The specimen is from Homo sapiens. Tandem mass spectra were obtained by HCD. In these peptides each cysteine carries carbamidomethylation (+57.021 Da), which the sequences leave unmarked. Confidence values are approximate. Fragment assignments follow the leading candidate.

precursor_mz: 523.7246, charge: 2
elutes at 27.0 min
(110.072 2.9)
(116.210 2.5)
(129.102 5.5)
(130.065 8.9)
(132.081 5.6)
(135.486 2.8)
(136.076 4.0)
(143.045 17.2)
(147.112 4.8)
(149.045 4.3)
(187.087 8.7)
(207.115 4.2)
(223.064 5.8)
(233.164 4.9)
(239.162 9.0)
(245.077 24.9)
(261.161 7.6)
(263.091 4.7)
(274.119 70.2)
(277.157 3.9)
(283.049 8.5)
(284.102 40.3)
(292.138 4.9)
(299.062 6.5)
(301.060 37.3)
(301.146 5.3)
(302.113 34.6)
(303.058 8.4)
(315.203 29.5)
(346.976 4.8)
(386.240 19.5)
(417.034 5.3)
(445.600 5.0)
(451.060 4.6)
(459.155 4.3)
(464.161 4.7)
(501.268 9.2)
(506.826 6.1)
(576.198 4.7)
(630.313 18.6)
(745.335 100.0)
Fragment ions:
* 147.112 = y1
* 315.203 = y3
* 386.240 = y4
* 501.268 = y5
* 630.313 = y6
* 745.335 = y7
* 302.113 = b2
* 129.102 = y1-H2O
* 284.102 = b2-H2O
* 274.119 = a2
* 245.077 = internal-DE
Rank 1: DWDEDAPAK
Certainty: secure
Elemental formula: C45H63N11O18 | Calculated monoisotopic mass: 1045.4353 Da | Bonds covered: 6 of 8 | Source protein: Calnexin (CANX, P27824) | Location: 303-311 | Protein's organism: Homo sapiens | Measured neutral mass: 1045.435 Da | Residues whose order the peaks leave open: D1-W2, P7-A8